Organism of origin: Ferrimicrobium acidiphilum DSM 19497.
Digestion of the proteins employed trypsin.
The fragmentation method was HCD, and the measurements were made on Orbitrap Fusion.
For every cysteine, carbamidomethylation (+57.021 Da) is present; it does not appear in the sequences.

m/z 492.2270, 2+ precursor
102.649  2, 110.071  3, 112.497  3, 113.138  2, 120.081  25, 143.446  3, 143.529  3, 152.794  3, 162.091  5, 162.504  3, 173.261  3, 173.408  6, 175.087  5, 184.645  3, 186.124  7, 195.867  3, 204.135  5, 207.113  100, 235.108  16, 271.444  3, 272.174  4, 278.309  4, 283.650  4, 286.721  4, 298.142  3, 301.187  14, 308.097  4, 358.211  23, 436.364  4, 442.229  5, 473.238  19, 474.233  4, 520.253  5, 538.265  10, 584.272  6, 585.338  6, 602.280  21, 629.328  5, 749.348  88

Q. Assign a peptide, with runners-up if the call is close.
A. SFFEN[+0.9840]GPGK
ID confidence: secure

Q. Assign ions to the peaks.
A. 120.08 imm(F) | 186.12 y2-H2O | 204.14 y2 | 207.11 a2 | 235.11 b2 | 301.19 y3 | 358.21 y4 | 473.24 y5 | 584.27 y6-H2O | 602.28 y6 | 749.35 y7

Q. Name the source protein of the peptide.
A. enoyl-CoA hydratase (echA82, A0A0D8FW71), residues 243 to 251.

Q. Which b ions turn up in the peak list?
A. b2.

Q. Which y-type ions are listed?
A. y2, y3, y4, y5, y6 and y7.

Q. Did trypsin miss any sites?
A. No, none.